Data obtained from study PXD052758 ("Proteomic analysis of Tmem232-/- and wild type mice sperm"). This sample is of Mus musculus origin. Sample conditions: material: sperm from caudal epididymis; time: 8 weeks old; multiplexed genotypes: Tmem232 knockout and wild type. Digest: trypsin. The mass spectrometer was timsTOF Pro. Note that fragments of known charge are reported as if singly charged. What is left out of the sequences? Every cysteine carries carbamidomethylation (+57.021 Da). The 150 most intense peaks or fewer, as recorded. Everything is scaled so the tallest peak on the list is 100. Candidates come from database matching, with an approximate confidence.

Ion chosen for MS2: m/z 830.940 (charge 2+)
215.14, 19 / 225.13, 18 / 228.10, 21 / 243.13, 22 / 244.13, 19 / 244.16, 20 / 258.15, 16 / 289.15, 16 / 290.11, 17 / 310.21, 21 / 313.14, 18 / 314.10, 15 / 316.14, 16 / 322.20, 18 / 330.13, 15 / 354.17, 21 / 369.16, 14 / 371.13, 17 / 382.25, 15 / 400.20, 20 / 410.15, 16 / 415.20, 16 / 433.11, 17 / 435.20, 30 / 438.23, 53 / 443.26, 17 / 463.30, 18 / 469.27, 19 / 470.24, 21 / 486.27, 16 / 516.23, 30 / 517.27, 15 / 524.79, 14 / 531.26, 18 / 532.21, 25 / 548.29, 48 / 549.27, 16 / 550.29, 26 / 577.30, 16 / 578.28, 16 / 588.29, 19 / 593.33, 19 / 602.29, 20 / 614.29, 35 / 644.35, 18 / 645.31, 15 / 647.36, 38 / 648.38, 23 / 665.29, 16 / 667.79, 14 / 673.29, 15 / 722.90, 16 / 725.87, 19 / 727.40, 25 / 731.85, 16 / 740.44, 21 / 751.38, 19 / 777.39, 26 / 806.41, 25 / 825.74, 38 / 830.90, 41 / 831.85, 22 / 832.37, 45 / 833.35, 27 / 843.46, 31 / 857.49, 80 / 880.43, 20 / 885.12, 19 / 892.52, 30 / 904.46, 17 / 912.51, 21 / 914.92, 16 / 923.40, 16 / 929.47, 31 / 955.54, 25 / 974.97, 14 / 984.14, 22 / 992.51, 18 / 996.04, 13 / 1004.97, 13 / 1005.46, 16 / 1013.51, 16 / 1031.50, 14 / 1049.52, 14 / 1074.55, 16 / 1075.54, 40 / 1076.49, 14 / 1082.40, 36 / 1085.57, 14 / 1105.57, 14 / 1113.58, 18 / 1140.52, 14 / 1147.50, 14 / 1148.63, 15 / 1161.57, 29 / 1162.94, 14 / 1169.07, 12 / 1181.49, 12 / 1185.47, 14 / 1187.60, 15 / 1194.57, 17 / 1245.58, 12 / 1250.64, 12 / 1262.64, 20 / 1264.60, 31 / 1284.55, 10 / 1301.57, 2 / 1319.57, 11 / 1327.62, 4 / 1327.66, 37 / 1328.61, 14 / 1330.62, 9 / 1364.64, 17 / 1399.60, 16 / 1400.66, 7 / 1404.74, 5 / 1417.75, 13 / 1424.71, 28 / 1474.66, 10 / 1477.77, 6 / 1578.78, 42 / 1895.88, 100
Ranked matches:
1. LALTTSGCPLVIQCK (confidence 90%)
Elemental formula: C71H125N19O22S2
Theoretical neutral mass: 1659.8688 Da
Cleavages seen: 8 of 14
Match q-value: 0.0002
From protein: Phosphatidylinositol-3,5-bisphosphate 3-phosphatase MTMR6 (Mtmr6, Q8VE11)
Location: 59-73
Neutral mass: 1659.865 Da
Order not fixed by the main ion series: L1-T4, P9-L10, Q13-K15
Peak labels:
- y2-17, 290.11
- y3, 435.20
- y4-17, 531.26
- y4, 548.29
- b7, 644.35
- y5, 647.36
- y7, 857.49
- y9, 1074.55
- b11, 1113.58
- y10, 1161.57
- y11-17, 1245.58
- y11, 1262.64